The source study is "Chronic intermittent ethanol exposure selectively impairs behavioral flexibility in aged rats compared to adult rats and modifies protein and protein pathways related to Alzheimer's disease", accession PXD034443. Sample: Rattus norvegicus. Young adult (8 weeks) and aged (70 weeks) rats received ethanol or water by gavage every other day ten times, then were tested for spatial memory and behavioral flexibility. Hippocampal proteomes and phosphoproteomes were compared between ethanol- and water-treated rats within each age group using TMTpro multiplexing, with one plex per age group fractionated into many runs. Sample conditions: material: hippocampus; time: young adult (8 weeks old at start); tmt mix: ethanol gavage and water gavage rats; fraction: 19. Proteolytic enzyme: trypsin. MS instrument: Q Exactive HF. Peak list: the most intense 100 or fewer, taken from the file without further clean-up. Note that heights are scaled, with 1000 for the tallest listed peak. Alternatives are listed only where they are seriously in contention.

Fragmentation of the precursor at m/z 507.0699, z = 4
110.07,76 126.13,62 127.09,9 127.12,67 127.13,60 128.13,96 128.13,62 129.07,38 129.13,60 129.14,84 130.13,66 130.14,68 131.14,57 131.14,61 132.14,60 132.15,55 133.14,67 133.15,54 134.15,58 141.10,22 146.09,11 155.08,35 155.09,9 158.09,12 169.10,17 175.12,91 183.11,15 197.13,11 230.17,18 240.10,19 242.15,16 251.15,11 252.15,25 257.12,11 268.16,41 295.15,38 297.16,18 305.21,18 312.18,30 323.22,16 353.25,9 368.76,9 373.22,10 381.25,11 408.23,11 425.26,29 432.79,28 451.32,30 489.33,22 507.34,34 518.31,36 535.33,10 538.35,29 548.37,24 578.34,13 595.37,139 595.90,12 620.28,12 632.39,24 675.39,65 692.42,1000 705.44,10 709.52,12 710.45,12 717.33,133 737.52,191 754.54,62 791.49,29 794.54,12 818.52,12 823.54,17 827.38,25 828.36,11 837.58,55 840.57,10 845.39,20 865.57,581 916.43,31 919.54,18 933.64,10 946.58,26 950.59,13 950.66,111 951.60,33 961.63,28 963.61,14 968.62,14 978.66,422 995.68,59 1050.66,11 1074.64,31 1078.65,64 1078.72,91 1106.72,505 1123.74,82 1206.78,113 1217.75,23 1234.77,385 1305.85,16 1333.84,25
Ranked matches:
1. [+304.2071]-K[+304.2071]QLQQVPGLLHR (almost certain)
Molecular formula: C79[13C]14H159N23[15N]4O22
Monoisotopic mass: 2024.2504 Da
Mass error: +0.0 ppm
Share of listed intensity explained: 82%
Bonds covered: 11 of 11
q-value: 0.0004
Source protein: Tubulin tyrosine ligase like 12 (Ttll12, D4A1Q9)
Protein positions: 177-188
Observed mass: 2024.250 Da
Residues the ladder does not order: none
Labelled peaks: 692.42 y6; 865.57 b2; 1106.72 b4; 978.66 b3; 1234.77 b5; 737.52 b1; 595.37 y5; 1206.78 a5; 950.66 a3; 128.13 tag reporter; 1078.72 a4; 175.12 y1; 129.14 tag reporter; 110.07 H immonium; 130.14 tag reporter; 133.14 tag reporter; 127.12 tag reporter; 130.13 tag reporter; 675.39 y6-NH3; 128.13 tag reporter; 126.13 tag reporter; 131.14 tag reporter; 132.14 tag reporter; 129.13 tag reporter; 127.13 tag reporter; 134.15 tag reporter; 131.14 tag reporter; 132.15 tag reporter; 837.58 a2; 133.15 tag reporter; 268.16 int. PGL; 295.15 y2-NH3; 518.31 int. PGLLH; 155.08 int. PG; 312.18 y2; 538.35 y4; 425.26 y3; 791.49 y7; 961.63 b3-NH3; 1333.84 b6; 1217.75 b5-NH3; 919.54 y8; 305.21 cleaved tag; 1305.85 a6; 242.15 int. QL; 578.34 y5-NH3; 158.09 y1-NH3; 709.52 a1; 408.23 y3-NH3; 197.13 int. VP; 251.15 int. LH; 381.25 int. PGLL; 257.12 int. QQ; 127.09 int. PG-CO